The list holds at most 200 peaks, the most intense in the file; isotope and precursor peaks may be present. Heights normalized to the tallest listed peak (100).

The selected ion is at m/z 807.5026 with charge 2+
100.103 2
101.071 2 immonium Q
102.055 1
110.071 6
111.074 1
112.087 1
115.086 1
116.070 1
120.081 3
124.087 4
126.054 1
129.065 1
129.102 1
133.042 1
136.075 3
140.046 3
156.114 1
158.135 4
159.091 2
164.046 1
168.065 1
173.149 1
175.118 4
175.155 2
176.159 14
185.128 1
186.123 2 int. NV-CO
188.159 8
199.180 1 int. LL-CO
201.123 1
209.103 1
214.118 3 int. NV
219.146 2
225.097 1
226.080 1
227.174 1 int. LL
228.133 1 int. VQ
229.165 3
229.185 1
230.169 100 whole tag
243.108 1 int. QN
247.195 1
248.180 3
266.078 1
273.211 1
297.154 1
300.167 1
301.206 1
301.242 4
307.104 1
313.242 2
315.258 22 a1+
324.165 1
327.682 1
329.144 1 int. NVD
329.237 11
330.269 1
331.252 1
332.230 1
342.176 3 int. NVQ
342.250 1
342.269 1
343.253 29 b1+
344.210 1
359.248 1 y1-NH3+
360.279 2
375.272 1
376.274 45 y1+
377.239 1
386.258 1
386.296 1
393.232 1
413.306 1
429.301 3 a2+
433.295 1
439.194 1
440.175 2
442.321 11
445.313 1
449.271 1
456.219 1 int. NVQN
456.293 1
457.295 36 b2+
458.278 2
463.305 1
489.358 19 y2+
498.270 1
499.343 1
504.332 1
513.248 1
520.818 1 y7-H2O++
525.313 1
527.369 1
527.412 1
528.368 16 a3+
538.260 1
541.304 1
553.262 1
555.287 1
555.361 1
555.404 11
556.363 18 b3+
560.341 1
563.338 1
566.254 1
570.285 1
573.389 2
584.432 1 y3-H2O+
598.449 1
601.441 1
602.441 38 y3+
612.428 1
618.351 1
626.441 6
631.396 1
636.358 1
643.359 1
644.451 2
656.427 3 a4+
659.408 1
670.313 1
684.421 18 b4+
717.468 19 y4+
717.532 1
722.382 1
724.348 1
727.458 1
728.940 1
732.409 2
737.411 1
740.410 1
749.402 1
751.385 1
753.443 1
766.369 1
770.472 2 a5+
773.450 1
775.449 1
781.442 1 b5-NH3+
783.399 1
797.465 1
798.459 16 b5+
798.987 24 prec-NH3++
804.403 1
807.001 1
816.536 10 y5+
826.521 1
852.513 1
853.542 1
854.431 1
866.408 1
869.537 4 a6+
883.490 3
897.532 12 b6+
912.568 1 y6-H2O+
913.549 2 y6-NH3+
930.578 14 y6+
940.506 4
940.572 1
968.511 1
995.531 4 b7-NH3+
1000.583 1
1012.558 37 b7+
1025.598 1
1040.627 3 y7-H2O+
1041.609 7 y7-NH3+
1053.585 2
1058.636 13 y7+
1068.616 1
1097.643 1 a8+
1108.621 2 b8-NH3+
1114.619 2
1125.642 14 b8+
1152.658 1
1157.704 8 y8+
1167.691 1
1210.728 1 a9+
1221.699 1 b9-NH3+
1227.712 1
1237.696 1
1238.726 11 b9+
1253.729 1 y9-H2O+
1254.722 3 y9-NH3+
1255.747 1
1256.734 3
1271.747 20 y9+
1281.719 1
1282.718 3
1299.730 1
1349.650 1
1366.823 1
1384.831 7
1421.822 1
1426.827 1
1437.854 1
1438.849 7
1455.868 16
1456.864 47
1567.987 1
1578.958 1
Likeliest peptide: [TMT6plex]-INVQNVDLLK[TMT6plex] (0.99)
PTMs: a TMT 6/10/11-plex tag on the N-terminus and a TMT 6/10/11-plex tag on K10 | Calculated mass: 1612.9918 Da | Precursor error: -0.7 ppm | Intensity explained: 67% | Measured neutral mass: 1612.991 Da

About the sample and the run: This one is from Nematostella vectensis. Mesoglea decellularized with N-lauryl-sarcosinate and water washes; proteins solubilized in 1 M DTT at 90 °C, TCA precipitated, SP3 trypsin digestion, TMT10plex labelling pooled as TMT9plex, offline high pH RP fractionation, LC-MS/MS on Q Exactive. The sample: material: decellularized mesoglea (extracellular matrix). Protease for the digest: trypsin. Instrument of acquisition: Q Exactive.